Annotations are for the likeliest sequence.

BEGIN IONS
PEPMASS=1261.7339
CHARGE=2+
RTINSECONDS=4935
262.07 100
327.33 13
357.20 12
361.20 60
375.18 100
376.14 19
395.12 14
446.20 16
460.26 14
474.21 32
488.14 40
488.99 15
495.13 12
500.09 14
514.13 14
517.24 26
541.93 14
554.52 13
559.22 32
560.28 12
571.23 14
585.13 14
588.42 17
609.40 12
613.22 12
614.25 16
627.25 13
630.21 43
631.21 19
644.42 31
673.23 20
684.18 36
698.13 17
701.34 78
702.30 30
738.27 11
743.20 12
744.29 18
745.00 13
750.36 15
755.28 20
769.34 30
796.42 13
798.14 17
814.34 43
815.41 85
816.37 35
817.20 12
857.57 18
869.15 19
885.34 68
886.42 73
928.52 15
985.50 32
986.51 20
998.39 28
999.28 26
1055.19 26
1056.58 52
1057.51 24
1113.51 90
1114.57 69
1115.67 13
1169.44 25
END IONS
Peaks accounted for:
mz,ion
262.07,y2 +SR
361.20,y3 +V
474.21,y4 +I
644.42,y6 +GL
815.41,y8 +GN
928.52,y9 +I
985.50,y10 +G
1056.58,y11 +A
1113.51,y12 +G
375.18,b3 +M(ox)NL
488.14,b4 +I
559.22,b5 +A
630.21,b6 +A
701.34,b7 +A
814.34,b8 +I
885.34,b9 +A
998.39,b10 +I
613.22,b6-NH3
684.18,b7-NH3
796.42,b8-H2O
460.26,a4
673.23,a7
376.14,b3 isotope
488.99,b4 isotope
560.28,b5 isotope
631.21,b6 isotope
702.30,b7 isotope
816.37,y8 isotope
986.51,y10 isotope
1057.51,y11 isotope
1114.57,y12 isotope
Best hit: M(ox)NLIAAAIAIGLGALGAGIGNGLIVSR (confident, 99%)
Modified residues: oxidation on M1; Chemical formula: C111H196N32O32S; Calculated mass: 2521.4414 Da; Precursor error: +4.7 ppm; Bonds covered: 17 of 26; Species: Bacillus subtilis; Observed mass: 2521.453 Da; Stretches of unproven order: M1-L3, G11-L15, G20-N21, G22-L23, S26-R27

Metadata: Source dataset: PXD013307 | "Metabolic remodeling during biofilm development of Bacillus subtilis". The origin of the sample is Bacillus subtilis subsp. subtilis NCIB 3610 = ATCC 6051 = DSM 10. The sample: strain: NCIB 3610; material: pellicle biofilm cells; time: 28 h. Peptides were generated by digestion with trypsin. Fragmentation was carried out by HCD. Low-resolution MS/MS; allow 0.5 m/z on fragment masses.